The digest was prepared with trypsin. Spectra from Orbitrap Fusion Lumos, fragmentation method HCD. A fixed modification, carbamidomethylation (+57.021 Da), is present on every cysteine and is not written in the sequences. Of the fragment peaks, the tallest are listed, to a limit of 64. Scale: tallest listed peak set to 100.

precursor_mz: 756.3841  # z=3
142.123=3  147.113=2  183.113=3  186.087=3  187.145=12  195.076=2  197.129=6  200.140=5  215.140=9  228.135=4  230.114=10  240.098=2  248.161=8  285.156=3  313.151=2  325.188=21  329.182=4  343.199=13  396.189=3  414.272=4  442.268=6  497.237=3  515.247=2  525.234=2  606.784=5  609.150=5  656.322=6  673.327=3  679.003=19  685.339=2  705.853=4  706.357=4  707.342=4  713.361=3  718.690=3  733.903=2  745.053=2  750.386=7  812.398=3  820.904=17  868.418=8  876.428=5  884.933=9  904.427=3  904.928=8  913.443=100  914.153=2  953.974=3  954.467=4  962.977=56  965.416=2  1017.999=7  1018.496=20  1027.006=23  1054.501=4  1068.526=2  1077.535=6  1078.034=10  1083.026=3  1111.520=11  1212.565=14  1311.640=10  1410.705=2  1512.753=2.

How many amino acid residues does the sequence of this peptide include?
It has 20 residues.

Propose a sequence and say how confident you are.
{"LTQVGQETVVTGWGYRDETK": 0.99}

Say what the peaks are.
  147.113 y1
  248.161 y2
  868.418 y7
  1054.501 y8
  1111.520 y9
  1212.565 y10
  606.784 y10(2+)
  1311.640 y11
  656.322 y11(2+)
  1410.705 y12
  705.853 y12(2+)
  820.904 y14(2+)
  884.933 y15(2+)
  913.443 y16(2+)
  962.977 y17(2+)
  1027.006 y18(2+)
  1077.535 y19(2+)
  718.690 y19(3+)
  215.140 b2
  343.199 b3
  442.268 b4
  904.928 y16-NH3(2+)
  953.974 y17-H2O(2+)
  954.467 y17-NH3(2+)
  1017.999 y18-H2O(2+)
  1018.496 y18-NH3(2+)
  1068.526 y19-H2O(2+)
  197.129 b2-H2O
  325.188 b3-H2O
  187.145 a2
  414.272 a4
  750.386 prec-H2O(3+)
  186.087 internal GQ
  200.140 internal QV-CO
  228.135 internal QV
  230.114 internal TQ
  285.156 internal QVG
  329.182 internal TQV
  706.357 y12(2+)+i
  1078.034 y19(2+)+i